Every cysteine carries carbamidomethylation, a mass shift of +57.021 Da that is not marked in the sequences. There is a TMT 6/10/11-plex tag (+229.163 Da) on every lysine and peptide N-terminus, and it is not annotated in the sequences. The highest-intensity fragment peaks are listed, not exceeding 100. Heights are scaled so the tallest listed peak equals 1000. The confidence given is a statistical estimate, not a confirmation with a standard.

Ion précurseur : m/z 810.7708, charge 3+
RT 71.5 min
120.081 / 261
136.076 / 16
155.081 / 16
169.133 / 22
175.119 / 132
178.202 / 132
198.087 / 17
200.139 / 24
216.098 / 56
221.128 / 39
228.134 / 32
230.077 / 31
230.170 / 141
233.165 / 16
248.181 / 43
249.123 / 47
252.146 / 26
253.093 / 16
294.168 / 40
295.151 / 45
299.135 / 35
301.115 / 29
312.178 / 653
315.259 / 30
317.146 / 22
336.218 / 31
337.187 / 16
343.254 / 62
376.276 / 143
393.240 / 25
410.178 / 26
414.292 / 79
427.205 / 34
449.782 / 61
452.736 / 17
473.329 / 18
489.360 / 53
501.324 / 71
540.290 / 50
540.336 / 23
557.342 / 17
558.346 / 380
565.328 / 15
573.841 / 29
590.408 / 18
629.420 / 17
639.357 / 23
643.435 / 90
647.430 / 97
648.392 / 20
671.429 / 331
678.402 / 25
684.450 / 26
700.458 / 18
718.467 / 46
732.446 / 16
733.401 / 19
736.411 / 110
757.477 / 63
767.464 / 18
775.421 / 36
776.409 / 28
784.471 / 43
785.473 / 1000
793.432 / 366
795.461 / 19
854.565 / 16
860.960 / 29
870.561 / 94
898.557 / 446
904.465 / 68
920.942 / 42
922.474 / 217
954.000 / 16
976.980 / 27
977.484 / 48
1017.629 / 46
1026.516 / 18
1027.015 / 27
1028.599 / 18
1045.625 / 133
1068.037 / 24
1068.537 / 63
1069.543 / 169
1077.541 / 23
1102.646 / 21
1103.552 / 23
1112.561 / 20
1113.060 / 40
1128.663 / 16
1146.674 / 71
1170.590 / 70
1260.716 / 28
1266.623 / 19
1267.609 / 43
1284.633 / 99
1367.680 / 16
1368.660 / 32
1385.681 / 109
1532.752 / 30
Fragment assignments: 175.12 is y1, 312.18 is y2, 427.21 is y3, 540.29 is y4, 639.36 is y5, 736.41 is y6, 793.43 is y7, 922.47 is y8, 1069.54 is y9, 1170.59 is y10, 1284.63 is y11, 1385.68 is y12, 1532.75 is y13, 343.25 is b1, 414.29 is b2, 501.32 is b3, 558.35 is b4, 671.43 is b5, 785.47 is b6, 898.56 is b7, 1045.63 is b8, 1146.67 is b9, 1260.72 is b10, 294.17 is y2-H2O, 295.15 is y2-NH3, 410.18 is y3-NH3, 775.42 is y7-H2O, 776.41 is y7-NH3, 904.47 is y8-H2O, 452.74 is y8-H2O++, 1266.62 is y11-H2O, 1267.61 is y11-NH3, 1367.68 is y12-H2O, 1368.66 is y12-NH3, 540.34 is b4-H2O, 767.46 is b6-H2O, 1028.60 is b8-NH3, 1128.66 is b9-H2O, 315.26 is a1, 473.33 is a3, 643.44 is a5, 757.48 is a6, 870.56 is a7, 1017.63 is a8, 155.08 is internal GP, 198.09 is internal TN-H2O, 200.14 is internal IN-CO, 216.10 is internal TN, 221.13 is internal FT-CO, 228.13 is internal IN, 249.12 is internal FT, 253.09 is internal DH, 299.14 is internal TNT-H2O, 317.15 is internal TNT, 120.08 is imm F, 230.17 is intact tag
Rank 1: LASGINLFTNTFEGPVLDHR
Reliability: 0.99
PTMs: only the fixed ones
Chemical formula: C107[13C]4H173N28[15N]O32
Monoisotopic mass: 2429.2906 Da
Explained intensity: 80%
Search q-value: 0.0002
Protein match: Complement component C8 beta chain (C8b, Q8BH35)
Location: 174-193
Organism: Mus musculus

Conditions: Sample species: Mus musculus. Sample conditions: run type: fraction series; material: liver; genotype: Hlcs floxed; time: 24 h fasted; tmt mix: eGFP-injected control and iCre-injected Hlcs liver knockout; fraction: 11. The proteins underwent trypsin digestion. Mass spectrometer Orbitrap Fusion Lumos, fragmentation HCD.